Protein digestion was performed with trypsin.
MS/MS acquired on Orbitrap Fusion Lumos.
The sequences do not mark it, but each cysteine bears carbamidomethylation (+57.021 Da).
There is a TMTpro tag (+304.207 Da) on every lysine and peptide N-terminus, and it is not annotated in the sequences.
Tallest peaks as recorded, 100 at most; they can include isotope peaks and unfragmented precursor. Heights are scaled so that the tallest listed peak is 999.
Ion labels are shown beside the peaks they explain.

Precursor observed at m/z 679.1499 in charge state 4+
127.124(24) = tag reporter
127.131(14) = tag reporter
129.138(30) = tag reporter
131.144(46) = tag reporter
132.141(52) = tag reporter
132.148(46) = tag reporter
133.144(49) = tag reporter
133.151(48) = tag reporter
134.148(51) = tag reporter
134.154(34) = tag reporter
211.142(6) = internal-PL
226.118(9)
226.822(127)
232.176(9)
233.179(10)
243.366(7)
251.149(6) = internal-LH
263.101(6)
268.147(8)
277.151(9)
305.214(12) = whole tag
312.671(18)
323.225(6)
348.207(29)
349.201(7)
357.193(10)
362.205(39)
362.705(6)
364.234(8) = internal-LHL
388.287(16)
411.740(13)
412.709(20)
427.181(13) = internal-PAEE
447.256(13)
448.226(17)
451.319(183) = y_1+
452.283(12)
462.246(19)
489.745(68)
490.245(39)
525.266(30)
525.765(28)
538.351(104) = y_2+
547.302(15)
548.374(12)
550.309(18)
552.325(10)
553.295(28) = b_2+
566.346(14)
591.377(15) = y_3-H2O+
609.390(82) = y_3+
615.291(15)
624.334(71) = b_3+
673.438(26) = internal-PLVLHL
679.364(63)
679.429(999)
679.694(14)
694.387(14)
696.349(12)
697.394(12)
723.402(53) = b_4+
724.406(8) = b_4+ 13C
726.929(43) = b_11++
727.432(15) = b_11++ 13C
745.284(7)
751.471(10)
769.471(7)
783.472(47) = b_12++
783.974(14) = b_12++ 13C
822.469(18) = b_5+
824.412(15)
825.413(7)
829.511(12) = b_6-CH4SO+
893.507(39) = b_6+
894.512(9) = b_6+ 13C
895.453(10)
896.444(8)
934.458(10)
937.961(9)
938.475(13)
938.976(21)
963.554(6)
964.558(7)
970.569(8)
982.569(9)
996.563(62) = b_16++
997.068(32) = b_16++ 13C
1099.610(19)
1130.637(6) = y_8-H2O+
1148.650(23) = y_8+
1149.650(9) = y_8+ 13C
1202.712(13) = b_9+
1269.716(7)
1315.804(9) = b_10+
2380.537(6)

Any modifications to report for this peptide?
Yes, it is modified: oxidation on M2.

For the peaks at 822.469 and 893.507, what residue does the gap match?
Difference 71.038, in line with alanine (A) (residue mass 71.037).

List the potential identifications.
TM[+15.9949]AVVAPLVLHLPAEEIASK, 0.99

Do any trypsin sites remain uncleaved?
Missed sites: 0.

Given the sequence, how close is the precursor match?
The calculated m/z equals 679.1509; accordingly, the error equals -1.5 ppm.

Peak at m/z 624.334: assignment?
Identity of m/z 624.334: b_3+ - the first 3 residues (TMA), charge 1+.

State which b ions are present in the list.
b2, b3, b4, b5, b6, b9, b10, b11, b12 and b16.